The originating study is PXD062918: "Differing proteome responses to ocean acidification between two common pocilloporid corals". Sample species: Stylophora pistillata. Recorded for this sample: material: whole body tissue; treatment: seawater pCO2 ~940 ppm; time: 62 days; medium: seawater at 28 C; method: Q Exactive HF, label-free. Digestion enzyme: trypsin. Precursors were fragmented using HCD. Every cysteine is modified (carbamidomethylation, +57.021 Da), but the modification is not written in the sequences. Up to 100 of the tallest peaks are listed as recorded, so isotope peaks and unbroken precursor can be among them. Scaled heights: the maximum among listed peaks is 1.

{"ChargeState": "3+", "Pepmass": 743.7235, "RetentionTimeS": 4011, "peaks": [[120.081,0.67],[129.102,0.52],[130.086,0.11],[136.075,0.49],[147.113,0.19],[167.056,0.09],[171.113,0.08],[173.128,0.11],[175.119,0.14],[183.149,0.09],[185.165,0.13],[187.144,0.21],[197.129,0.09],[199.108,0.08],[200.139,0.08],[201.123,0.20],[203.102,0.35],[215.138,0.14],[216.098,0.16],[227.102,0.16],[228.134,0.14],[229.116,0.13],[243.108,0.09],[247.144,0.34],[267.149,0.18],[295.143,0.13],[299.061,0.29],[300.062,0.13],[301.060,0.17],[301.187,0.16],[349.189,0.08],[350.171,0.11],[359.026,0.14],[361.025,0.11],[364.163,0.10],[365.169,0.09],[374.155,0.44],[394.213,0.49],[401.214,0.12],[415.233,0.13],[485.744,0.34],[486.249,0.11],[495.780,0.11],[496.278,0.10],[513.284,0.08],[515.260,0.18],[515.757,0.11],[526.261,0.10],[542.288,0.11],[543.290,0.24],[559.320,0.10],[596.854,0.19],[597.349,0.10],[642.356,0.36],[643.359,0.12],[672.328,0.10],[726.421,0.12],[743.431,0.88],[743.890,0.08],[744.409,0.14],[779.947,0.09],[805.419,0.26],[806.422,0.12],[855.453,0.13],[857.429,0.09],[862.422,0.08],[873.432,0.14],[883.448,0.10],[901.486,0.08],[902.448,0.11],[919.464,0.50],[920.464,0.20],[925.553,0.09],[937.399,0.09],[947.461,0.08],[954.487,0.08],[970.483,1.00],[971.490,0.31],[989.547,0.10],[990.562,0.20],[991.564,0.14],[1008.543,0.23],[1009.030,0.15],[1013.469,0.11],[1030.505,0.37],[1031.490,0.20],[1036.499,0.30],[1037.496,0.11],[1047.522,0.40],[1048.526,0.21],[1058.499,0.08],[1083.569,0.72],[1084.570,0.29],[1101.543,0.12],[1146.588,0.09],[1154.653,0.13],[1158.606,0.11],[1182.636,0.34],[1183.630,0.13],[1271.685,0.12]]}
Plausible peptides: {"VLRDELEDLVQNYVQNGPK": "99%"}
Modified residues: none | Formula: C97H157N27O33 | Calculated mass: 2228.1437 Da | Matched intensity: 43% | Cleavages seen: 13 of 18 | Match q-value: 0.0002 | Source protein: Alpha-adducin (Add1, A0A2B4SGI5) | Protein positions: 54-72 | Precursor neutral mass: 2228.149 Da | Residues whose order the peaks leave open: V1-D4, E5-L6, G17-P18
Peak labels:
mz,ion
970.48,b8+
1083.57,b9+
129.10,y1-H2O+
919.46,y8+
136.08,immonium Y
1047.52,y9+
1030.51,y9-NH3+
642.36,y6+
1182.64,b10+
485.74,b8++
971.49,b8+ iso1
1084.57,b9+ iso1
805.42,y7+
543.29,y5+
1048.53,y9+ iso1
920.46,y8+ iso1
147.11,y1+
301.19,y3+
873.43,y15++
855.45,b7+
185.17,a2+
415.23,y4+
1183.63,b10+ iso1
806.42,y7+ iso1
726.42,b6+
643.36,y6+ iso1
486.25,b8++ iso1
542.29,b9++
130.09,y1-NH3+
526.26,y5-NH3+
1146.59,y10+